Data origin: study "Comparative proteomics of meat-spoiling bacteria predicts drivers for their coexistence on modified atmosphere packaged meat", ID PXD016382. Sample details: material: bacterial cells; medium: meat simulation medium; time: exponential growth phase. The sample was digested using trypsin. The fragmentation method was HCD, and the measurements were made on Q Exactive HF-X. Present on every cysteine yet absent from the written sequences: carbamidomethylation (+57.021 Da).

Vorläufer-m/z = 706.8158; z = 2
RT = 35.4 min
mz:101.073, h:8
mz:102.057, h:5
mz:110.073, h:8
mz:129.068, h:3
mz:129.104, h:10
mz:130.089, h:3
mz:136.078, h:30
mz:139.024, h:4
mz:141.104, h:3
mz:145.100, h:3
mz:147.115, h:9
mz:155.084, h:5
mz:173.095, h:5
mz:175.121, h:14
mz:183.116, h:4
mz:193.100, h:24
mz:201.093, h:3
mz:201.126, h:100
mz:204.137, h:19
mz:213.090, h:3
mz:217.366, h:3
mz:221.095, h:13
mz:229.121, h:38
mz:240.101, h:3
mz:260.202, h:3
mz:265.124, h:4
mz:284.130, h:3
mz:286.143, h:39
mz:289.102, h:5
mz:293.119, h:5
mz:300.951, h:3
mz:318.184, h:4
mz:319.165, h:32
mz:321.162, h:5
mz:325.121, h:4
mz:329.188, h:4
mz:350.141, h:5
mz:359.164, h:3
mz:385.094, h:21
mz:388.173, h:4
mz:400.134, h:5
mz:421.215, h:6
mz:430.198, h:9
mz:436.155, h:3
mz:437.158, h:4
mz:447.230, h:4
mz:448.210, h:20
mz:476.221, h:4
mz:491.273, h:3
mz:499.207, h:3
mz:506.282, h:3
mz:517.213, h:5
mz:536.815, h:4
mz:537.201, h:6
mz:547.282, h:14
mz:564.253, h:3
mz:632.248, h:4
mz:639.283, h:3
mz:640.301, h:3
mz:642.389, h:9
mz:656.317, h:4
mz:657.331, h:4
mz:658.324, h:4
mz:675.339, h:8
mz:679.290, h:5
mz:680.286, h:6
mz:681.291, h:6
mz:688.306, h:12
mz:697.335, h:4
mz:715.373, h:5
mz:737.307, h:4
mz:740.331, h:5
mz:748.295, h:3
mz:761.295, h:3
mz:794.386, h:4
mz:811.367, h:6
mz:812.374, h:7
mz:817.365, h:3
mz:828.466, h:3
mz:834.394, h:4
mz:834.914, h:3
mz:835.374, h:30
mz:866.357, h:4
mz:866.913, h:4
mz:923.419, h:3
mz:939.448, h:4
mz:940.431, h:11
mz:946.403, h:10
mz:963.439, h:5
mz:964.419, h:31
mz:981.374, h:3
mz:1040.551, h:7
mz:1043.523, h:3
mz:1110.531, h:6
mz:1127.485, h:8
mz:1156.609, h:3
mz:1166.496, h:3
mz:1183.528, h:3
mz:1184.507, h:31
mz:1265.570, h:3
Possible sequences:
- DLGYECQVEN(deam)GK - confident
Elemental formula: C58H89N15O24S
Mass error: +17.3 ppm
Share of listed intensity explained: 62%
Backbone bonds with an ion: 10 of 11
Observed mass: 1411.617 Da
Annotation:
mz,ion
147.115,y(1)
204.137,y(2)
319.165,y(3)
448.210,y(4)
547.282,y(5)
675.339,y(6)
835.374,y(7)
964.419,y(8)
1127.485,y(9)
1184.507,y(10)
229.121,b(2)
286.143,b(3)
129.104,y(1)-H2O
130.089,y(1)-NH3
430.198,y(4)-H2O
657.331,y(6)-H2O
817.365,y(7)-H2O
946.403,y(8)-H2O
1166.496,y(10)-H2O
201.126,a(2)
193.100,int(GY-CO)
221.095,int(GY)
265.124,int(YE-CO)
289.102,int(CQ)
293.119,int(YE)
350.141,int(GYE)
388.173,int(CQV)
517.213,int(ECQV)
101.073,imm(Q)
102.057,imm(E)
136.078,imm(Y)